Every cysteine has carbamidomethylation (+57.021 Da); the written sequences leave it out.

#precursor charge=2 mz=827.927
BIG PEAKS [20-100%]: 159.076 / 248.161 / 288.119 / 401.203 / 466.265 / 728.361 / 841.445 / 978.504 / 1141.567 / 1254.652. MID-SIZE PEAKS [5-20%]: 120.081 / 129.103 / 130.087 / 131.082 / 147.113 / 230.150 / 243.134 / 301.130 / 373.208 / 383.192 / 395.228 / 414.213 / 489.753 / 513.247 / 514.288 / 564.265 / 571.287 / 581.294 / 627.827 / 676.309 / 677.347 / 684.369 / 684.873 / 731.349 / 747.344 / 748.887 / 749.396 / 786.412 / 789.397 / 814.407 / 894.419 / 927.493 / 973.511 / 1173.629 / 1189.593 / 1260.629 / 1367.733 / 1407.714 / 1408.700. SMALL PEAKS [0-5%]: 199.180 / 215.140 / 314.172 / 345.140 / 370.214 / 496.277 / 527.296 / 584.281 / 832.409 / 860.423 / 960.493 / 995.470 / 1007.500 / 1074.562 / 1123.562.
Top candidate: SAEIIYHLFDAFTK
ID confidence: 0.99
Modified residues: none; Calculated mass: 1653.8403 Da; Explained intensity: 88%; Source protein: Eukaryotic translation initiation factor 5B (EIF5B, O60841); Position in protein: 1058-1071; Organism: Homo sapiens; Measured neutral mass: 1653.839 Da; Residues the ladder does not order: S1-A2
Explained peaks: 120.08 = Imm-F; 129.10 = y1-H2O; 130.09 = y1-NH3; 131.08 = a2; 147.11 = y1; 159.08 = b2; 215.14 = int(EI-CO); 230.15 = y2-H2O; 243.13 = int(EI); 248.16 = y2; 288.12 = b3; 301.13 = int(YH); 314.17 = int(AEI); 373.21 = a4; 383.19 = b4-H2O; 395.23 = y3; 401.20 = b4; 414.21 = int(IYH); 466.27 = y4; 489.75 = y8 2+; 496.28 = b5-H2O; 513.25 = int(HLFD); 514.29 = b5; 527.30 = int(IIYH); 564.27 = y5-NH3; 571.29 = y9 2+; 581.29 = y5; 627.83 = y10 2+; 677.35 = b6; 684.37 = y11 2+; 684.87 = y11 2+ isotope; 728.36 = y6; 748.89 = y12 2+; 786.41 = a7; 814.41 = b7; 841.45 = y7; 927.49 = b8; 960.49 = y8-H2O; 978.50 = y8; 1074.56 = b9; 1123.56 = y9-H2O; 1141.57 = y9; 1189.59 = b10; 1254.65 = y10; 1260.63 = b11; 1367.73 = y11

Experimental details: The sample was prepared from Homo sapiens. Sample conditions: run type: fraction series; strain: Hep3B; material: cells; health: hepatocellular carcinoma; method: Q Exactive, data-dependent LC-MS/MS; fraction: fraction 20. The method of fragmentation was HCD.